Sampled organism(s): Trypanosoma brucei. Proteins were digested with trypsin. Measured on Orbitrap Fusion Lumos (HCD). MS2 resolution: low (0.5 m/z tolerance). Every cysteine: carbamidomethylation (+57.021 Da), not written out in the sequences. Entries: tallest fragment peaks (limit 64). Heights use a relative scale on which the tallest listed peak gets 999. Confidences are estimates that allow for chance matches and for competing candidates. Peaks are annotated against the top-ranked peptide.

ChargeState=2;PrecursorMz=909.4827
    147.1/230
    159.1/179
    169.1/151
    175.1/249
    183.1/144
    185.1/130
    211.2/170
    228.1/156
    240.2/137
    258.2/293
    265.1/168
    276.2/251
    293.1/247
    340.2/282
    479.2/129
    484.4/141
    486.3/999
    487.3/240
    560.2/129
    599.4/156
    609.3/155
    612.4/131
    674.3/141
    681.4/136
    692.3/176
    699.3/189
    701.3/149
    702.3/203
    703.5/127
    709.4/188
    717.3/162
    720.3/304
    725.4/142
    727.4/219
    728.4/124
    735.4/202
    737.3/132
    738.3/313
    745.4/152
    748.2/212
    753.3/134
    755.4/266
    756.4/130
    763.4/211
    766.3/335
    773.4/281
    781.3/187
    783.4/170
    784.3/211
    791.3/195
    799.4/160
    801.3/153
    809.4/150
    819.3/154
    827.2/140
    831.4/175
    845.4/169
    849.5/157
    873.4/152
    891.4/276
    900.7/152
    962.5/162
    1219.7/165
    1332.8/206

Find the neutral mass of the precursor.
1816.951 Da, found by subtracting 1.00728 from the m/z and multiplying the difference by 2.

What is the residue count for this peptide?
The peptide has 15 residues.

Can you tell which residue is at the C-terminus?
Lysine, symbol K.

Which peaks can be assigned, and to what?
* 147.1 = y1
* 276.2 = y2
* 486.3 = y4
* 599.4 = y5
* 293.1 = b2
* 479.2 = b4
* 849.5 = b7
* 962.5 = b8
* 1219.7 = b10
* 1332.8 = b11
* 258.2 = y2-H2O
* 831.4 = b7-H2O
* 265.1 = a2
* 900.7 = precursor-H2O++
* 487.3 = y4 13C

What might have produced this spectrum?
YEEGEKLLQEIPLEK
Confidence: 0.99